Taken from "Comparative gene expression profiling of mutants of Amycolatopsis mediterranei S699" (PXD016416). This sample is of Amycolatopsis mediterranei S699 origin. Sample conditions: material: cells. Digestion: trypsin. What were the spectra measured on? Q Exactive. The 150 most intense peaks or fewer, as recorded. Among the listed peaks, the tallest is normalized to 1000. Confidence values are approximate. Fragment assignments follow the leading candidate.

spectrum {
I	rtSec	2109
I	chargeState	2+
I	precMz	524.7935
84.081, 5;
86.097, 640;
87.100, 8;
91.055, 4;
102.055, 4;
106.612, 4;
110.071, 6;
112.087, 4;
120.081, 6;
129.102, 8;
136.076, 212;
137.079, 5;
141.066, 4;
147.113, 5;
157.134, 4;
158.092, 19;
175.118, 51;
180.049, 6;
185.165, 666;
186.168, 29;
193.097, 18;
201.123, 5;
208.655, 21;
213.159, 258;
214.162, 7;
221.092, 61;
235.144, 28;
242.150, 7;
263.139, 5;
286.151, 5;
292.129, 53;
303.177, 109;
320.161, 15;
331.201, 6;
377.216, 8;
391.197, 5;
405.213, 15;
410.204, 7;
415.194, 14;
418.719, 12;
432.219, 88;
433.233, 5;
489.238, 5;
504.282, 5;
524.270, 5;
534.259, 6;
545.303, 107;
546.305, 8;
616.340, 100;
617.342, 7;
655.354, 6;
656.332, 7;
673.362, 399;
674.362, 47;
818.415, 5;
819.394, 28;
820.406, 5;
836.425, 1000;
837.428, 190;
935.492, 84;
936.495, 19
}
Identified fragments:
y1 +R	175.118
y3 +GA	303.177
y4 +E	432.219
y5 +L	545.303
y6 +A	616.340
y7 +G	673.362
y8 +Y	836.425
y8^2	418.719
y9 +V	935.492
b2 +IV	213.159
b5 +YGA	504.282
y1-17	158.092
y3-17	286.151
y4-17	415.194
y7-18	655.354
y7-17	656.332
y8-18	818.415
y8-17	819.394
y8-17^2	410.204
a2	185.165
internal YG-28	193.097
internal YG	221.092
internal VY-28	235.144
internal GAL	242.150
internal VY	263.139
internal YGA	292.129
internal VYG	320.161
internal VYGA	391.197
internal YGAL	405.213
immonium L/I	86.097
immonium E	102.055
immonium R-17	112.087
immonium Y	136.076
immonium L/I M+1	87.100
immonium Y M+1	137.079
a2 M+1	186.168
b2 M+1	214.162
y5 M+1	546.305
y6 M+1	617.342
y7 M+1	674.362
y8 M+1	837.428
y9 M+1	936.495
Candidate: IVYGALEGAR
Posterior probability: 99%
Mods: none | Molecular formula: C47H77N13O14 | Monoisotopic mass: 1047.5713 Da | Error: +1.1 ppm | Matched intensity: 97% | Cleavages seen: 8 of 9 | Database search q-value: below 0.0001 | Protein match: Small ribosomal subunit protein uS7 (rpsG, A0A9R0U656) | Protein positions: 42-51 | Protein's organism: Amycolatopsis mediterranei | Order not fixed by the main ion series: G8-A9